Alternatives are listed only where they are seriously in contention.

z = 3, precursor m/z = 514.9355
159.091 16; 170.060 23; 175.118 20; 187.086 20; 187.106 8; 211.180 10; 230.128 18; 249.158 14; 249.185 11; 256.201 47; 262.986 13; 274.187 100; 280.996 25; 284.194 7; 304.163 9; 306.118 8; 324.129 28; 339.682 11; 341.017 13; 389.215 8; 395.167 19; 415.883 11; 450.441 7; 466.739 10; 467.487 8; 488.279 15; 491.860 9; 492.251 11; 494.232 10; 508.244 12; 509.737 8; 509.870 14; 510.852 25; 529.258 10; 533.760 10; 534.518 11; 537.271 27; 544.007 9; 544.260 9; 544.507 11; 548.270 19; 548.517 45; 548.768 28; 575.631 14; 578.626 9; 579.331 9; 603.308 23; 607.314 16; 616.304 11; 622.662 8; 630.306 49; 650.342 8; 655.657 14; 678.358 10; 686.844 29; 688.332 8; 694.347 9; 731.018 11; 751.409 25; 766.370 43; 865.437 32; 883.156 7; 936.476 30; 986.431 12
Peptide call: (+57.02)-LIGEHAVYDVDVR (0.85)
Formula: C68H107N19O22
Calculated monoisotopic mass: 1541.7838 Da
Precursor mass error: +0.6 ppm
Share of listed intensity explained: 47%
Bond coverage: 11 of 12
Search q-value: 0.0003
Neutral mass: 1541.785 Da
Residues the ladder does not order: G3-E4
Fragment annotation: y1 = 175.12, a2 = 256.20, y2 = 274.19, b2 = 284.19, b5^2 = 304.16, internal GEH-18 = 306.12, internal GEH = 324.13, b6^2 = 339.68, y3 = 389.22, internal GEHA = 395.17, y4 = 488.28, y9^2 = 537.27, y5 = 603.31, b5 = 607.31, y11^2 = 630.31, b6 = 678.36, y12^2 = 686.84, y6 = 766.37, y7 = 865.44, y8 = 936.48

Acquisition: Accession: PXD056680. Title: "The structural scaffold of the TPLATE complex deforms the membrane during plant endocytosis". Origin (species): Arabidopsis thaliana. Proteolytic enzyme: trypsin.